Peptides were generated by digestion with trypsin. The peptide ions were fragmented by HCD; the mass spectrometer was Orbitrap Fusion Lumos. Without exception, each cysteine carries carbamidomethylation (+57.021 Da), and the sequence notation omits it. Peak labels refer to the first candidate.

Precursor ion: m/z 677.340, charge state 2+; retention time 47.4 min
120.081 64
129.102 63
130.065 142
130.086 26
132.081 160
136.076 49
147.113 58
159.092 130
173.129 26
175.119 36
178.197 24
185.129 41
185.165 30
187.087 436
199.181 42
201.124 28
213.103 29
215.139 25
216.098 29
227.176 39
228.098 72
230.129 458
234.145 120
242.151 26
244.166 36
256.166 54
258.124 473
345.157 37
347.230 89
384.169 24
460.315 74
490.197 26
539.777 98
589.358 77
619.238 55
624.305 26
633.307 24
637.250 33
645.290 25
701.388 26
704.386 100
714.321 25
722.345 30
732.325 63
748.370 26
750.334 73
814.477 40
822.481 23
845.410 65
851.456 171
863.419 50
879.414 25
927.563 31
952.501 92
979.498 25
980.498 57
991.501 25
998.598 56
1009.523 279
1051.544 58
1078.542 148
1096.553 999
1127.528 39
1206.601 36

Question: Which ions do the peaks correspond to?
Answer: y1 at 147.113 | y2 at 234.145 | y3 at 347.230 | y4 at 460.315 | y5 at 589.358 | y6 at 704.386 | y7 at 851.456 | y8 at 952.501 | y9 at 1009.523 | y10 at 1096.553 | b2 at 258.124 | b3 at 345.157 | y1-H2O at 129.102 | y1-NH3 at 130.086 | y10-H2O at 1078.542 | y10-H2O++ at 539.777 | y11-NH3++ at 633.307 | b4-H2O at 384.169 | a2 at 230.129 | internal LS-CO at 173.129 | internal LL-CO at 199.181 | internal LS at 201.124 | internal LL at 227.176 | imm. F at 120.081 | imm. W at 159.092

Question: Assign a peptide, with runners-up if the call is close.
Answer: AWSGTFDELLSK, probability 99%

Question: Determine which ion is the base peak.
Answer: The signal at m/z 1096.553 corresponds to y10, namely the last 10 residues (SGTFDELLSK), charge 1+.